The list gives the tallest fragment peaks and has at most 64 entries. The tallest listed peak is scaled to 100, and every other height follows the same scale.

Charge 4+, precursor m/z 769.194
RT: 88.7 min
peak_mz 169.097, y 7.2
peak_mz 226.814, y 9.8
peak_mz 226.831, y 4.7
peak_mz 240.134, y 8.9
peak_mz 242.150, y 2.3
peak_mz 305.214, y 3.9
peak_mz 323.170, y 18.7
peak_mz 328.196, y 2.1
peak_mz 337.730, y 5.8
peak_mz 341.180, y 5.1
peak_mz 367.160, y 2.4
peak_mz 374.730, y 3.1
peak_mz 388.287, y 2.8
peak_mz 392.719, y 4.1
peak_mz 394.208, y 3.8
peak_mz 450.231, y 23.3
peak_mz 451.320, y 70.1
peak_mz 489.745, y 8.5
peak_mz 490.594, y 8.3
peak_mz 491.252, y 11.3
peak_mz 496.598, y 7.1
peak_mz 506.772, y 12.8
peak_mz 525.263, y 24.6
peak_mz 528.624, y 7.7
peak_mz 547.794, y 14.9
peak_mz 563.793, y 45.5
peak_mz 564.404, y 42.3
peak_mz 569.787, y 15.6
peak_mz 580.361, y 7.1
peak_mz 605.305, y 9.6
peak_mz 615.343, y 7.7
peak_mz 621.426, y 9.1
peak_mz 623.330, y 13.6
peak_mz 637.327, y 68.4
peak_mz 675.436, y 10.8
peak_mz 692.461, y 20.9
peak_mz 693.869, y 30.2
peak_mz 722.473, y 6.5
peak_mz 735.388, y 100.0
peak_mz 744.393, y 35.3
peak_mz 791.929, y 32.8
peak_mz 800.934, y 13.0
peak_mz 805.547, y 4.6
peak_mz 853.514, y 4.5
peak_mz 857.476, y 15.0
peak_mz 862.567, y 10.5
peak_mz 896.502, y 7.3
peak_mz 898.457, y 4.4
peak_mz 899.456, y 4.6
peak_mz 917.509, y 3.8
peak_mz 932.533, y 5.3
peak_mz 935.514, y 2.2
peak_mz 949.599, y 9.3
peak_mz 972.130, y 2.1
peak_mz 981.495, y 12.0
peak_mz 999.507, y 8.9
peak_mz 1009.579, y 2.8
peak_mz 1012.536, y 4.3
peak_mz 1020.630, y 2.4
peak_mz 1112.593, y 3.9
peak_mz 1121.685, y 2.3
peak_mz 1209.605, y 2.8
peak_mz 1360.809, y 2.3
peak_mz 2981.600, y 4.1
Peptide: [+304.2071]-AAAHEDINFITILPAATASGLQLK[+304.2071]
Reliability: 99%
PTMs: a TMTpro tag on the N-terminus and a TMTpro tag on K24
Molecular formula: C127[13C]14H231N31[15N]4O40
Share of listed intensity explained: 69%
Backbone bonds with an ion: 18 of 23
Protein: 2-oxoglutarate-dependent ethylene/succinate-forming enzyme (Bd0452, Q6MQL3)
Species: Bdellovibrio bacteriovorus
Peak labels:
169.097  internal PA
240.134  internal PAA
242.150  internal LQ
305.214  intact tag
328.196  b4²⁺
341.180  internal PAAT
392.719  b5²⁺
450.231  b6²⁺
451.320  y1
506.772  b7²⁺
563.793  b8²⁺
564.404  y2
637.327  b9²⁺
675.436  y3-NH3
692.461  y3
693.869  b10²⁺
735.388  b11-H2O²⁺
744.393  b11²⁺
791.929  b12-H2O²⁺
800.934  b12²⁺
805.547  y4
857.476  b13²⁺
862.567  y5
899.456  b6
949.599  y6
1012.536  b7
1020.630  y7
1121.685  y8
1360.809  y11
Looks chimeric with: [+304.2071]-YFPDATILALTTNEK[+304.2071], charge 3, m/z 769.10; its peaks: y2 580.361, b2 615.343, y5 896.502, b5 898.457, b6 999.507, y6 1009.579, b7 1112.593

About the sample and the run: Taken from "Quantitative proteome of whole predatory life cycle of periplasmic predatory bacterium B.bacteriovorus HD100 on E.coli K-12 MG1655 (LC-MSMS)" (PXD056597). The sample was taken from Bdellovibrio bacteriovorus HD100. Sample details: strain: HD100 and K-12 MG1655; material: cell pellet; genotype: wild type; medium: Ca/HEPES buffer. The protease here was trypsin. The instrument in this experiment was Orbitrap Fusion Lumos.